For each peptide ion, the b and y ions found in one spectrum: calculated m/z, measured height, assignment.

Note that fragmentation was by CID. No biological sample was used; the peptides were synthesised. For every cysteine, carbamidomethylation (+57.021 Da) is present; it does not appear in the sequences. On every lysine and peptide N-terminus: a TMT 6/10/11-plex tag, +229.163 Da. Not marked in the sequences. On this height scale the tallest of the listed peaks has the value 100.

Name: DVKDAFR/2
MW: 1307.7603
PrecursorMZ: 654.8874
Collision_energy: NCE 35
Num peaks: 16
322.187 2 y2+
345.197 10 b1+
393.224 89 y3+
433.258 1 y5++
444.266 2 b2+
458.779 18 b4++
482.793 100 y6++
494.297 5 b5++
508.251 5 y4+
567.832 12 b6++
801.523 5 b3+
865.509 3 y5+
916.550 95 b4+
964.578 11 y6+
987.588 3 b5+
1134.656 14 b6+

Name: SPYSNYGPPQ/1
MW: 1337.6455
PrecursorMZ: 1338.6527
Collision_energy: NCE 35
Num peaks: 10
561.267 1 y5+
577.318 6 b3+
664.350 8 b4+
762.342 3 y7+
778.393 34 b5+
941.457 57 b6+
998.478 100 b7+
1022.458 27 y9+
1095.531 15 b8+
1192.584 6 b9+

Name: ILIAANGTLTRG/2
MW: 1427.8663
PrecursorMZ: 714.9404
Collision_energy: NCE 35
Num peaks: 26
232.140 2 y2+
302.674 13 y6++
333.188 2 y3+
343.254 60 b1+
359.696 2 y7++
395.214 2 y8++
430.733 5 y9++
446.272 3 y4+
456.338 74 b2+
487.275 7 y10++
543.817 8 y11++
547.320 5 y5+
569.422 57 b3+
604.341 15 y6+
640.460 80 b4+
677.424 77 b11++
718.384 3 y7+
789.421 39 y8+
825.540 13 b6+
860.458 82 y9+
882.561 7 b7+
973.543 77 y10+
983.609 14 b8+
1086.627 100 y11+
1096.693 5 b9+
1197.740 3 b10+

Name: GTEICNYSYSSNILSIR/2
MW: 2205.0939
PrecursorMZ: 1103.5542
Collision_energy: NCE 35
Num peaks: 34
375.235 11 y3+
388.239 21 b2+
445.259 7 y8++
488.319 20 y4+
517.282 100 b3+
570.306 3 y10++
601.403 19 y5+
630.366 59 b4+
651.838 7 y11++
715.446 23 y6+
788.875 5 y13++
790.397 35 b5+
802.478 23 y7+
845.417 5 y14++
889.510 58 y8+
904.440 68 b6+
909.938 7 y15++
1052.573 43 y9+
1067.503 55 b7+
1139.605 58 y10+
1154.535 27 b8+
1302.669 31 y11+
1317.598 18 b9+
1404.630 18 b10+
1416.712 28 y12+
1491.662 5 b11+
1576.742 37 y13+
1605.705 14 b12+
1689.827 15 y14+
1718.789 9 b13+
1818.869 5 y15+
1831.873 9 b14+
1918.905 2 b15+
1919.917 10 y16+

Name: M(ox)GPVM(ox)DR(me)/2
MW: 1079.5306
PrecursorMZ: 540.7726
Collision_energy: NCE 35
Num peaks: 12
189.135 67 y1+
304.162 3 y2+
377.206 25 b1+
434.227 12 b2+
451.197 7 y3+
531.280 52 b3+
550.265 1 y4+
630.348 24 b4+
647.318 8 y5+
704.340 33 y6+
777.384 14 b5+
892.411 100 b6+

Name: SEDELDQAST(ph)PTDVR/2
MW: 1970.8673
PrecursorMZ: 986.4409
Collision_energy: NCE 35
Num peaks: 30
274.187 4 y2+
317.202 1 b1+
389.214 4 y3+
428.184 1 y7++
446.245 4 b2+
463.703 2 y8++
490.262 1 y4+
527.732 1 y9++
561.272 35 b3+
587.315 98 y5+
690.314 10 b4+
706.309 1 y12++
768.329 2 y6+
803.398 9 b5+
828.343 3 y14++
855.361 6 y7+
918.425 100 b6+
926.398 10 y8+
1046.484 15 b7+
1054.456 2 y9+
1117.521 24 b8+
1169.483 4 y10+
1204.553 11 b9+
1282.568 4 y11+
1385.567 2 b10+
1411.610 7 y12+
1526.637 1 y13+
1583.668 12 b12+
1698.694 30 b13+
1797.763 7 b14+

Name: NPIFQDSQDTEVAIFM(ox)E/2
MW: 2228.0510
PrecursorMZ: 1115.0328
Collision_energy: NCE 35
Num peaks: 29
344.213 4 b1+
441.266 6 b2+
442.164 72 y3+
554.350 25 b3+
555.248 22 y4+
626.285 33 y5+
701.418 14 b4+
725.354 19 y6+
829.477 28 b5+
854.396 26 y7+
944.504 15 b6+
955.444 12 y8+
1031.536 11 b7+
1070.471 25 y9+
1159.594 18 b8+
1198.530 10 y10+
1274.621 10 b9+
1285.562 6 y11+
1375.669 11 b10+
1400.589 6 y12+
1504.712 17 b11+
1528.647 4 y13+
1603.780 44 b12+
1674.817 28 b13+
1675.716 39 y14+
1787.901 76 b14+
1788.800 100 y15+
1885.852 6 y16+
1934.970 8 b15+

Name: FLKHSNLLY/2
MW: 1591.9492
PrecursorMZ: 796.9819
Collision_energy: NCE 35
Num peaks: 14
377.239 3 b1+
490.323 2 b2+
492.823 7 b4++
522.292 1 y4+
536.339 6 b5++
593.361 33 b6++
649.903 47 b7++
706.445 100 b8++
746.383 3 y6+
847.581 6 b3+
984.639 2 b4+
1071.672 1 b5+
1103.641 3 y7+
1216.725 3 y8+

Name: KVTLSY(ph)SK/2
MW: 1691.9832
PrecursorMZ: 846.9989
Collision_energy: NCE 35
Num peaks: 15
376.276 20 y1+
463.308 15 y2+
587.428 100 b1+
659.365 8 b7++
686.497 67 b2+
706.337 19 y3+
787.544 31 b3+
793.369 44 y4+
900.628 32 b4+
906.453 37 y5+
987.660 15 b5+
1007.501 94 y6+
1106.570 60 y7+
1230.690 6 b6+
1317.722 8 b7+

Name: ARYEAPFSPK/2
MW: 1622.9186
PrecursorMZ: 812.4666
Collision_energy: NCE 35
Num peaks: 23
301.207 3 b1+
376.276 24 y1+
410.729 1 b5++
457.308 13 b2+
459.256 2 b6++
473.328 100 y2+
532.790 1 b7++
560.361 26 y3+
576.306 4 b8++
620.372 9 b3+
624.832 6 b9++
662.367 9 y9++
707.429 7 y4+
749.414 77 b4+
820.451 19 b5+
875.519 65 y6+
917.504 2 b6+
1004.561 9 y7+
1064.573 21 b7+
1151.605 50 b8+
1167.625 18 y8+
1248.657 5 b9+
1323.726 1 y9+

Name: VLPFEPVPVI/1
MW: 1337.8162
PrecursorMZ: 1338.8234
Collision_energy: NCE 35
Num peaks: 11
442.323 16 b2+
524.344 4 y5+
539.375 1 b3+
686.444 11 b4+
815.486 68 b5+
897.508 17 y8+
912.539 15 b6+
1010.592 20 y9+
1011.608 100 b7+
1108.660 2 b8+
1207.729 68 b9+

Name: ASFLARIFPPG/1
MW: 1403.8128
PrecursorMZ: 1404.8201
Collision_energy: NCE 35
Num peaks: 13
535.308 57 b3+
648.392 79 b4+
686.398 7 y6+
719.429 71 b5+
757.436 14 y7+
870.520 11 y8+
875.530 100 b6+
988.614 36 b7+
1017.588 14 y9+
1104.620 11 y10+
1135.682 86 b8+
1232.735 25 b9+
1329.788 18 b10+

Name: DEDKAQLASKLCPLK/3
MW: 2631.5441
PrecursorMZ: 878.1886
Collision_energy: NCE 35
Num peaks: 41
345.197 33 b1+
376.276 53 y1+
430.267 5 y5++
473.766 7 b4++
474.240 12 b2+
489.360 14 y2+
509.284 4 b5++
573.314 25 b6++
586.413 82 y3+
589.267 58 b3+
608.896 11 y6++
629.856 14 b7++
652.412 25 y7++
665.374 12 b8++
687.931 32 y8++
708.890 7 b9++
744.473 16 y9++
746.443 63 y4+
808.502 18 y10++
844.021 19 y11++
859.527 56 y5+
887.519 46 b10++
944.061 63 b11++
946.525 26 b4+
1017.562 12 b5+
1022.650 100 y12++
1024.077 51 b12++
1072.603 7 b13++
1080.163 11 y13++
1129.145 40 b14++
1144.684 25 y14++
1145.620 21 b6+
1216.785 7 y6+
1258.704 18 b7+
1303.817 18 y7+
1329.741 16 b8+
1374.854 9 y8+
1416.773 5 b9+
1487.938 5 y9+
1615.997 2 y10+
1887.115 5 b11+